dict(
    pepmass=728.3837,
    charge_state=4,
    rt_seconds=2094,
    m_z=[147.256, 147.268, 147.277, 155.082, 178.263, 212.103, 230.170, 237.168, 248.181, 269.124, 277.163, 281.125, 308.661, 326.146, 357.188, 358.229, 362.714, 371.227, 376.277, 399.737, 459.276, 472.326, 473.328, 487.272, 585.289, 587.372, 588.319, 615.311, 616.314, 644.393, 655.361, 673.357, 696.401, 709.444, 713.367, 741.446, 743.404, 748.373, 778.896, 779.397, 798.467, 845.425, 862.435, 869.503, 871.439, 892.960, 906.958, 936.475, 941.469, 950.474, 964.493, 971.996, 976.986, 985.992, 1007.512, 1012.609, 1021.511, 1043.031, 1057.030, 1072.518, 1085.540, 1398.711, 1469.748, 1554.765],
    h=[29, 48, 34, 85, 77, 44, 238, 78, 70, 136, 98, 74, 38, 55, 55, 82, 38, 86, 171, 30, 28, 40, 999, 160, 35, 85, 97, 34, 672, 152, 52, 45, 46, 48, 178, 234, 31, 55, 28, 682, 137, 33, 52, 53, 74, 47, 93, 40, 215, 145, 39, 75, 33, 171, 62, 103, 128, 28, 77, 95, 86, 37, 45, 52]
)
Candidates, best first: {"[TMT6plex]-QEEPPPGPQRPDPSASAAAGPGNPK[TMT6plex]": "99%"}
Modified residues: a TMT 6/10/11-plex tag on the N-terminus and a TMT 6/10/11-plex tag on K25; Molecular formula: C120[13C]8H202N34[15N]2O41; Calculated mass: 2909.5037 Da; Bond coverage: 18 of 24; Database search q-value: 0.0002; Observed mass: 2909.506 Da; Order not fixed by the main ion series: P5-G7, P8-R10, P11-D12, P13-S14
Peak identities: 376.277 y1 | 473.328 y2 | 237.168 y2²⁺ | 587.372 y3 | 644.393 y4 | 741.446 y5 | 371.227 y5²⁺ | 798.467 y6 | 399.737 y6²⁺ | 869.503 y7 | 358.229 b1 | 487.272 b2 | 616.314 b3 | 713.367 b4 | 964.493 b7 | 673.357 b10²⁺ | 779.397 b12²⁺ | 871.439 b14²⁺ | 906.958 b15²⁺ | 950.474 b16²⁺ | 985.992 b17²⁺ | 1021.511 b18²⁺ | 1057.030 b19²⁺ | 1085.540 b20²⁺ | 362.714 y5-NH3²⁺ | 862.435 b14-H2O²⁺ | 941.469 b16-H2O²⁺ | 976.986 b17-H2O²⁺ | 459.276 a2 | 588.319 a3 | 155.082 int(PG) | 212.103 int(NP) | 269.124 int(PGN) | 326.146 int(GPGN) | 230.170 intact tag

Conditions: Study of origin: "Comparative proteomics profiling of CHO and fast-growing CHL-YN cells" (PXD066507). The sample analysed here came from Cricetulus griseus. Sample conditions: tmt channels: CHO-K1-IgG cells, CHL-YN-IgG cells, lung tissue (triplicates); fraction: 12. Digested with trypsin. MS2 spectra: HCD, acquired on Orbitrap Fusion Lumos.